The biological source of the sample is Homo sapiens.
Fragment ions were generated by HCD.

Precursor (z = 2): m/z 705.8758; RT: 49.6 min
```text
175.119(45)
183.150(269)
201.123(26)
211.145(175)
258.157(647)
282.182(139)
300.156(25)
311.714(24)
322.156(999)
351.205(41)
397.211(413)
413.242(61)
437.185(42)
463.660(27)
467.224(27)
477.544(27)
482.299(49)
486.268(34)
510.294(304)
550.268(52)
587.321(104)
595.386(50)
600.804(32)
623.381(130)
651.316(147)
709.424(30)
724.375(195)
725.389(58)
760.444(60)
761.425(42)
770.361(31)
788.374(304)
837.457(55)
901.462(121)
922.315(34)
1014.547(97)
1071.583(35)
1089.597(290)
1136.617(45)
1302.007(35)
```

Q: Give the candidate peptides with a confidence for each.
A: PIADLIHTIDM(ox)R - almost certain

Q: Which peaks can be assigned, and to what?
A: y1 at 175.119; a2 at 183.150; b2 at 211.145; y2-CH4SO at 258.157; b3 at 282.182; IAD internal at 300.156; y2 at 322.156; b4 at 397.211; IADL internal at 413.242; y3 at 437.185; HTID internal at 467.224; a5 at 482.299; y4-CH4SO at 486.268; b5 at 510.294; y4 at 550.268; y5-CH4SO at 587.321; a6 at 595.386; y10++ at 600.804; b6 at 623.381; y5 at 651.316; y6-CH4SO at 724.375; b7 at 760.444; y6-H2O at 770.361; y6 at 788.374; y7-CH4SO at 837.457; y7 at 901.462; y8 at 1014.547; b10-H2O at 1071.583; b10 at 1089.597; y10-CH4SO at 1136.617

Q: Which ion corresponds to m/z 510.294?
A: The peak at m/z 510.294 is the ion b5, which here means the first 5 residues (PIADL), charge 1+.

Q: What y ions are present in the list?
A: y1, y2, y3, y4, y5, y6, y7, y8 and y10.

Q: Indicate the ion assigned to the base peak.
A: The identity of the m/z 322.156 peak is y2: the last 2 residues (MR), charge 1+.

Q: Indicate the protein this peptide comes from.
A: Dual specificity protein phosphatase 21 (DUSP21, Q9H596), residues 87 to 98.